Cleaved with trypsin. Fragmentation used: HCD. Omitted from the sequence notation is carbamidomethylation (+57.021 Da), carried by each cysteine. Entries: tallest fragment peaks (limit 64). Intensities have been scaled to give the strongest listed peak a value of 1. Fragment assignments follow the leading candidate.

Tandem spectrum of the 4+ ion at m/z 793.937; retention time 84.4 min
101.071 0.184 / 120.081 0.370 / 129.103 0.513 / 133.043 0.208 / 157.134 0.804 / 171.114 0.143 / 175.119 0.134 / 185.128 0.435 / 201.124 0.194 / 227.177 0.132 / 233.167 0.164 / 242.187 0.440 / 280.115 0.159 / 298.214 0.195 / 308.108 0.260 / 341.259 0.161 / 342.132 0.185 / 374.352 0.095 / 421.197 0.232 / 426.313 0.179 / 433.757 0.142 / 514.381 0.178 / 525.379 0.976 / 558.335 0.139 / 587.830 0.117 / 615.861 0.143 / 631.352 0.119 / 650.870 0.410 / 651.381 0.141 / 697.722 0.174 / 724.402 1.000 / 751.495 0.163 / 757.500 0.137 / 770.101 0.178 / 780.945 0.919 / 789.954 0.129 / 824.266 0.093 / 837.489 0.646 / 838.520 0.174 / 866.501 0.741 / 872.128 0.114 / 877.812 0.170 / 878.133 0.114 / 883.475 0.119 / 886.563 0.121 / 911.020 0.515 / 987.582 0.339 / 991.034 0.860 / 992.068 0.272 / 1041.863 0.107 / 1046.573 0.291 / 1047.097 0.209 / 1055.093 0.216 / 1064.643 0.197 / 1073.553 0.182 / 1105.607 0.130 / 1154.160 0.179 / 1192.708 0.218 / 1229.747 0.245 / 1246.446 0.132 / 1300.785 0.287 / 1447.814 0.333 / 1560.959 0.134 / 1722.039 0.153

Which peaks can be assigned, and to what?
175.119 = y1 +R, 514.381 = y4 +IIL, 757.500 = y6 +KD, 987.582 = y8 +TE, 558.335 = y9 2+ +Q, 650.870 = y11 2+ +AN, 1447.814 = y12 +F, 724.402 = y12 2+, 780.945 = y13 2+ +L, 837.489 = y14 2+ +L, 911.020 = y15 2+ +F, 991.034 = y16 2+ +C, 1105.607 = y18 2+ +TQ, 185.128 = b2 +AI, 298.214 = b3 +L, 426.313 = b4 +K, 525.379 = b5 +V, 866.501 = b8 +PED, 433.757 = b8 2+, 1046.573 = b10-H2O, 587.830 = b11-H2O 2+, 157.134 = a2, 227.177 = internal IL, 242.187 = internal LK, 280.115 = internal CF-CO, 308.108 = internal CF, 341.259 = internal LKV, 342.132 = internal PED, 101.071 = imm(Q), 120.081 = imm(F), 133.043 = imm(C(cam))

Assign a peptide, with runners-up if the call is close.
  AILKVPEDPTQCFLLFANQTEKDIILR | very high

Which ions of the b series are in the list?
b2, b3, b4, b5 and b8.